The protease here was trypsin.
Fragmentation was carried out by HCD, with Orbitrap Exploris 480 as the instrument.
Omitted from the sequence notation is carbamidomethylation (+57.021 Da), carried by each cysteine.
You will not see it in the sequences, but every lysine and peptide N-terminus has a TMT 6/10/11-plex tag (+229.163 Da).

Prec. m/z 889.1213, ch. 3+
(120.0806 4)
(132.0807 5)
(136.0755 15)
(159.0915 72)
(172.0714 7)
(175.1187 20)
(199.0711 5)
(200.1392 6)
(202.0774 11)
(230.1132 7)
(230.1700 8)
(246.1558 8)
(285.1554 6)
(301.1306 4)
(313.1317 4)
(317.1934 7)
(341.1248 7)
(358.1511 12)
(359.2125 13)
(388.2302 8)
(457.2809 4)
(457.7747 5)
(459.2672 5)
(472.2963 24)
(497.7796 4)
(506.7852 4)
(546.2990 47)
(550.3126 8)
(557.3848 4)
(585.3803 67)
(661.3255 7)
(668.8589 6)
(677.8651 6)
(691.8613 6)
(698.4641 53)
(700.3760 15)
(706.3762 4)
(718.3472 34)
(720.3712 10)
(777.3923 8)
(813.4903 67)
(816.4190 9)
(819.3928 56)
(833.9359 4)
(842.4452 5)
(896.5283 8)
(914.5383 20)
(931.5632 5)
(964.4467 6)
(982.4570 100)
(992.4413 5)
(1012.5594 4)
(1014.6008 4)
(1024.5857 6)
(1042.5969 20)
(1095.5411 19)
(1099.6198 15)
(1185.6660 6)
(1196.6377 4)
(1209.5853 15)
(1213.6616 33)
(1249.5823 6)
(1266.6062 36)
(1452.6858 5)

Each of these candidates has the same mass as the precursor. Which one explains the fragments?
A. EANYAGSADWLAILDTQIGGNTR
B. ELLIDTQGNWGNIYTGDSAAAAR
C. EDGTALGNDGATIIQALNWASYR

(B)

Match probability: 99%
Peak assignments: 136.0755 (imm. Y), 159.0915 (imm. W), 172.0714 (int(GN)), 175.1187 (y1), 230.1132 (int(TQ)), 230.1700 (tag ion), 246.1558 (y2), 285.1554 (int(GNI)), 301.1306 (int(NW)), 317.1934 (y3), 358.1511 (int(GNW)), 359.2125 (b1), 388.2302 (y4), 459.2672 (y5), 472.2963 (b2), 546.2990 (y6), 557.3848 (a3), 585.3803 (b3), 661.3255 (y7), 698.4641 (b4), 718.3472 (y8), 813.4903 (b5), 819.3928 (y9), 896.5283 (b6-H2O), 914.5383 (b6), 964.4467 (y10-H2O), 982.4570 (y10), 1014.6008 (a7), 1024.5857 (b7-H2O), 1042.5969 (b7), 1095.5411 (y11), 1099.6198 (b8), 1185.6660 (a9), 1196.6377 (b9-NH3), 1209.5853 (y12), 1213.6616 (b9), 1249.5823 (y13-NH3), 1266.6062 (y13), 1452.6858 (y14)